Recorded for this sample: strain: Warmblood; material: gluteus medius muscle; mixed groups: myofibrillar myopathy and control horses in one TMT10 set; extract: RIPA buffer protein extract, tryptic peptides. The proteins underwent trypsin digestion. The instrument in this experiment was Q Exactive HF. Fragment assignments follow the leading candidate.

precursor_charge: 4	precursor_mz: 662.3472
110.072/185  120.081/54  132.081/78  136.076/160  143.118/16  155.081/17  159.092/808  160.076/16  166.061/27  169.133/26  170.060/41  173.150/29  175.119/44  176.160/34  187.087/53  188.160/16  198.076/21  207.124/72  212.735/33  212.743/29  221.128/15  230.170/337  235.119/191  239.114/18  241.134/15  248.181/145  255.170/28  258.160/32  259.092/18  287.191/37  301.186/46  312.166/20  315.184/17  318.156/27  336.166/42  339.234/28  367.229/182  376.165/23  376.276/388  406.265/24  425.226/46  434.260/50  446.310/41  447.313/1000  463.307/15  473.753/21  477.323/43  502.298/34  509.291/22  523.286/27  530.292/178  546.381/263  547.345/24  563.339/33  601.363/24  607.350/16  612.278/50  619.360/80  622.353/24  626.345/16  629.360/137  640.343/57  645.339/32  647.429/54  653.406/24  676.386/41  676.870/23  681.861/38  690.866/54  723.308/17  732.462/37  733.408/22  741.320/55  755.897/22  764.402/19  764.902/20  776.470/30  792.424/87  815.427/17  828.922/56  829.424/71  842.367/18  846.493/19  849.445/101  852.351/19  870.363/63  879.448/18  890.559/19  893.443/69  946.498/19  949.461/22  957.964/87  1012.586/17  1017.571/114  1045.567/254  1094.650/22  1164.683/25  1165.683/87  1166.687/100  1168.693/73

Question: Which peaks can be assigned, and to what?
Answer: 376.28 y_1, 447.31 y_2, 546.38 y_3, 732.46 y_4, 367.23 b_1, 530.29 b_2, 629.36 b_3, 315.18 b_3²⁺, 792.42 b_4, 849.45 b_5, 425.23 b_5²⁺, 946.50 b_6, 473.75 b_6²⁺, 1045.57 b_7, 523.29 b_7²⁺, 640.34 b_9²⁺, 690.87 b_10²⁺, 764.40 b_11²⁺, 828.92 b_12²⁺, 893.44 b_13²⁺, 957.96 b_14²⁺, 681.86 b_10-H2O²⁺, 339.23 a_1, 502.30 a_2, 601.36 a_3, 1017.57 a_7, 155.08 internal GP, 207.12 internal PH-CO, 235.12 internal PH, 239.11 internal HT, 259.09 internal EE, 318.16 internal PHT-H2O, 336.17 internal PHT, 612.28 internal PHTFE, 741.32 internal PHTFEE, 110.07 Imm-H, 120.08 Imm-F, 136.08 Imm-Y, 159.09 Imm-W, 230.17 intact tag, 764.90 b_11²⁺ M+1, 829.42 b_12²⁺ M+1

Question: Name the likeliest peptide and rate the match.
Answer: [+229.1629]-HYVYGPVPHTFEEEWVAK[+229.1629]
Est. probability: 0.99
Another precursor seems to contribute: [+229.1629]-GFIEGLTK[+229.1629] (2+), giving 434.26 b_2, 477.32 y_2, 547.35 b_3, 647.43 y_4, 676.39 b_4, 733.41 b_5, 776.47 y_5, 846.49 b_6